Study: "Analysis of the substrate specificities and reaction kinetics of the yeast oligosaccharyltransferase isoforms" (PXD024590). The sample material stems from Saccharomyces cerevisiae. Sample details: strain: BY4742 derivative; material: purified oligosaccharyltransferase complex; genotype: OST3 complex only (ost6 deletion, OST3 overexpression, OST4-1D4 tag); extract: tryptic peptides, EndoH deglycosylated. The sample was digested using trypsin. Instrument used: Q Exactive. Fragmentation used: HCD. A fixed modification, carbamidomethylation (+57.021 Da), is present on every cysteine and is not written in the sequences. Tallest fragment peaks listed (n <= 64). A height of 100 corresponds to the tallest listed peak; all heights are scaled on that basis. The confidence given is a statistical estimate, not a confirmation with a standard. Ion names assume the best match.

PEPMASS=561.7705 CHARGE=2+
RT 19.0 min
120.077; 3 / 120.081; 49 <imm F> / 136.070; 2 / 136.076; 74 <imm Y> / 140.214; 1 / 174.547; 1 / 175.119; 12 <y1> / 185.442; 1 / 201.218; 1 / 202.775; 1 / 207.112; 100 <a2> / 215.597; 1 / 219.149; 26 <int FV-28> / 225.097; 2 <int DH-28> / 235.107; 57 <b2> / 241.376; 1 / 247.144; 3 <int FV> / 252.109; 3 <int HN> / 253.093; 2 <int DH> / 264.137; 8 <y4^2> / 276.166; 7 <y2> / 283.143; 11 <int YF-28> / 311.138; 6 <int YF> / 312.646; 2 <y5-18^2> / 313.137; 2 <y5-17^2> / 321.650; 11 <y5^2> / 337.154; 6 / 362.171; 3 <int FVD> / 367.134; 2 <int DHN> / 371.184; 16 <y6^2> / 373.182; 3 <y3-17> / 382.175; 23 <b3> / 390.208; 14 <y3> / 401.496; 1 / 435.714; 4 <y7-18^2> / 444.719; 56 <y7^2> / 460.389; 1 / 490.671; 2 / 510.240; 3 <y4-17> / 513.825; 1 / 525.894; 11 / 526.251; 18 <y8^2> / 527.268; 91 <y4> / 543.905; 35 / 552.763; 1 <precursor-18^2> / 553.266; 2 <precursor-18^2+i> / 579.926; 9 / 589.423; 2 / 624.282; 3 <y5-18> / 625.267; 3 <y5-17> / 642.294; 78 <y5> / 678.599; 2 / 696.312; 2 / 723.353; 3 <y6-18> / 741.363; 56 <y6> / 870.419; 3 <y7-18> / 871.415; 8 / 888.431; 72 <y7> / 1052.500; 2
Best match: AYFVDHNTR - 99%
Chemical formula: C50H71N15O15
Calculated monoisotopic mass: 1121.5254 Da
Matched intensity: 90%
Measured neutral mass: 1121.526 Da